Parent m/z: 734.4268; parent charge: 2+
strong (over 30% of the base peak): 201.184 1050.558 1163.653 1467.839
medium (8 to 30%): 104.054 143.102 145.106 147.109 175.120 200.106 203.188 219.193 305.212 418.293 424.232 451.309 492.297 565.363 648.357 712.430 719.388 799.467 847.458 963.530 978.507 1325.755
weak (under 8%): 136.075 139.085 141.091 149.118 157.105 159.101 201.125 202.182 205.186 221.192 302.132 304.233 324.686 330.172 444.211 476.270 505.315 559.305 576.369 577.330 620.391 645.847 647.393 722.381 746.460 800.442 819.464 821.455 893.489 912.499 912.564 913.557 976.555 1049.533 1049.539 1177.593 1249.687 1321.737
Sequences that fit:
1) [+304.2054]-LSAAVTEAFVR (confident, 99%)
Modified residues: an iTRAQ 8-plex tag on the N-terminus
Share of listed intensity explained: 34%
Backbone bonds with an ion: 7 of 10
Organism: Homo sapiens
Precursor neutral mass: 1466.839 Da
Peak assignments: y1 = 175.120, intact tag = 305.212, b1 = 418.293, y4 = 492.297, b3 = 576.369, b4 = 647.393, y6 = 722.381, b5 = 746.460, y7 = 821.455, y9 = 963.530, b7 = 976.555, y10 = 1050.558, precursor = 1467.839

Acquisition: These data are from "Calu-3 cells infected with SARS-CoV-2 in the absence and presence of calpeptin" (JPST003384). The sample was prepared from Homo sapiens. Sample conditions: strain: Calu-3; material: cells. The protease used was trypsin. Instrument for these spectra: TripleTOF 5600.